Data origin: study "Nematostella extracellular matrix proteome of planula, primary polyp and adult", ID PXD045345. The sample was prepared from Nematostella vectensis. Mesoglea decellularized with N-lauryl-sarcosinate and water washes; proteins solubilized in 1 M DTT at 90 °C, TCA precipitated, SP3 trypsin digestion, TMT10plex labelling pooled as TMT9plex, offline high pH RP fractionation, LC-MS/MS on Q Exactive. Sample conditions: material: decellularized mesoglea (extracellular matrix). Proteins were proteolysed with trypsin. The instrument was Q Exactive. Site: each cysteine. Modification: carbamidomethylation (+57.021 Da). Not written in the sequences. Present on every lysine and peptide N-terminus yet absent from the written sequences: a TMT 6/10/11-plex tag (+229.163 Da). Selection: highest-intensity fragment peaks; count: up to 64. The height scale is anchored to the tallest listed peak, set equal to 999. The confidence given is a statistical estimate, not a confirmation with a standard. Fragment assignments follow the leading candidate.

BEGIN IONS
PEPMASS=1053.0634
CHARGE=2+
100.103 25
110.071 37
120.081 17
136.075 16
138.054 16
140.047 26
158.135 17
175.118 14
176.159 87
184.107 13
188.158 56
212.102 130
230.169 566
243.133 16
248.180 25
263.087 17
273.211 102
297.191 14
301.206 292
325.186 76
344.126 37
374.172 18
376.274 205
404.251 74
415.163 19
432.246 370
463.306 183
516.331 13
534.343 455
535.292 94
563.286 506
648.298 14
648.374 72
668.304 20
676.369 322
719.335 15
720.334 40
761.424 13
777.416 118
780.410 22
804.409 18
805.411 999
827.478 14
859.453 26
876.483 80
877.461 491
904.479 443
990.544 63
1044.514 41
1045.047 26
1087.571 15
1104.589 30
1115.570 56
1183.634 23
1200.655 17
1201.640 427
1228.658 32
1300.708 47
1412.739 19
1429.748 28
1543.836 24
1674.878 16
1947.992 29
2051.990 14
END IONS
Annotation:
805.411	b5
230.169	cleaved tag
563.286	b3
877.461	y6
534.343	y3
904.479	b6
1201.640	y9
432.246	b2
676.369	b4
301.206	b1
376.274	y1
463.306	y2
212.102	PN internal
777.416	a5
273.211	a1
535.292	a3
876.483	a6
325.186	PNL internal
404.251	a2
648.374	a4
990.544	y7
1115.570	b8
1300.708	y10
344.126	PMD internal
1228.658	b9
1104.589	y8
1429.748	y11
859.453	y6-H2O
1183.634	y9-H2O
780.410	y5
668.304	PNLPMD internal
415.163	PMDA internal
374.172	MIE internal
263.087	MM internal
243.133	IE internal
1087.571	y8-NH3
184.107	PN-CO internal
516.331	y3-H2O
Match: AMMIEVPNLPMDASK
Reliability: 0.99
Elemental formula: C86[13C]8H159N19[15N]2O26S3 | Error: -0.7 ppm | Explained intensity: 91% | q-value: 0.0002 | Observed mass: 2104.112 Da | Residues whose order the peaks leave open: M11-D12